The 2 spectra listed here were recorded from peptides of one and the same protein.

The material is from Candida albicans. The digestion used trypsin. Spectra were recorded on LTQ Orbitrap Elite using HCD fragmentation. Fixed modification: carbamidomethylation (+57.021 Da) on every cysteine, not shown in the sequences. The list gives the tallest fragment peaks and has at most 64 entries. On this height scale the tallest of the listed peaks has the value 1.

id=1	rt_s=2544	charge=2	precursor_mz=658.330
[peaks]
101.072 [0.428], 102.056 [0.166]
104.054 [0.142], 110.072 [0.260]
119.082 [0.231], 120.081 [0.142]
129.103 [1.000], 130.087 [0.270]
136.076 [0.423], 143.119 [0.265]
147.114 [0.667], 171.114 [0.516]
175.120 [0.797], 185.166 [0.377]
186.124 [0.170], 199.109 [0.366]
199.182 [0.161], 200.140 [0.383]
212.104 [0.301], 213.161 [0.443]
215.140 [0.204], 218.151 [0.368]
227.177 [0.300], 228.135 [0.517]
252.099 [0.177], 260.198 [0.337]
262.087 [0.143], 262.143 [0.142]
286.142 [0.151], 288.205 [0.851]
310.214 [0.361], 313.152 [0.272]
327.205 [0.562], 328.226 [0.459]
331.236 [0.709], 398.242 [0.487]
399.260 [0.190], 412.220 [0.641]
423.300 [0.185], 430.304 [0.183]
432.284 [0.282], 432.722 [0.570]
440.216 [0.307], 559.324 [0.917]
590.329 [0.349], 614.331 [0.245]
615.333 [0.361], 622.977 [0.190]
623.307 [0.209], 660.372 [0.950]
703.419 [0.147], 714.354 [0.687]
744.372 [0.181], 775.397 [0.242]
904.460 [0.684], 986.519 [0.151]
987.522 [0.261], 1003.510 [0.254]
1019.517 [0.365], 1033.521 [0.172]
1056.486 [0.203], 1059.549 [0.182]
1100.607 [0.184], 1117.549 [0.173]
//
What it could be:
1. TPNVETDPTSVR (98%)
Interpreted peaks: 559.324 -> y5+, 175.120 -> y1+, 412.220 -> b4+, 171.114 -> a2+, 199.109 -> b2+, 313.152 -> b3+, 1003.510 -> y9+, 775.397 -> y7+, 1117.549 -> y10+, 102.056 -> E immonium

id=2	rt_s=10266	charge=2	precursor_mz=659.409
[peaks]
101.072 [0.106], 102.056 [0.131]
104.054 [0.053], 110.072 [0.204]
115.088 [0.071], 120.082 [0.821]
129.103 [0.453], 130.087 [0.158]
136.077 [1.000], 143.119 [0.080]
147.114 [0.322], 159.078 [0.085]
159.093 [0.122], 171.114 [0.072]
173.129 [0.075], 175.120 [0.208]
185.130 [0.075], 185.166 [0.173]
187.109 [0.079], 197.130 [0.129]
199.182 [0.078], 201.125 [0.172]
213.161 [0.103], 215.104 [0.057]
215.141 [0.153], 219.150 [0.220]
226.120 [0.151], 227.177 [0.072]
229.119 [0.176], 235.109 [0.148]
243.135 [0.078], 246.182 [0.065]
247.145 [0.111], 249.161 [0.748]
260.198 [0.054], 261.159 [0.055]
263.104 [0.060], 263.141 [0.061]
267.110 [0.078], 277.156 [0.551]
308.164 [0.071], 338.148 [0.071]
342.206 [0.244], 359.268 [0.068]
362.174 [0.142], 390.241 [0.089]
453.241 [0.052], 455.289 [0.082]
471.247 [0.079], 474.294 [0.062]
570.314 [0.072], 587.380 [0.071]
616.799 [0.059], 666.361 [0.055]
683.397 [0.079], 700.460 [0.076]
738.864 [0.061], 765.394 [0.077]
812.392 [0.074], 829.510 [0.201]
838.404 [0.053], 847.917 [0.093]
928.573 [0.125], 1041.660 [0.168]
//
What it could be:
1. LYLVEIIDLVK (99%)
Interpreted peaks: 136.077 -> Y immonium, 249.161 -> a2+, 277.156 -> b2+, 129.103 -> y1-H2O+, 147.114 -> y1+, 342.206 -> internal LVE, 829.510 -> y7+, 1041.660 -> y9+, 130.087 -> y1-NH3+, 102.056 -> E immonium, 928.573 -> y8+, 390.241 -> b3+, 455.289 -> internal LVEI, 471.247 -> internal EIID, 700.460 -> y6+, 587.380 -> y5+, 359.268 -> y3+, 246.182 -> y2+, 474.294 -> y4+

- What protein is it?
  Ecm29p (ECM29, A0A1D8PKU7).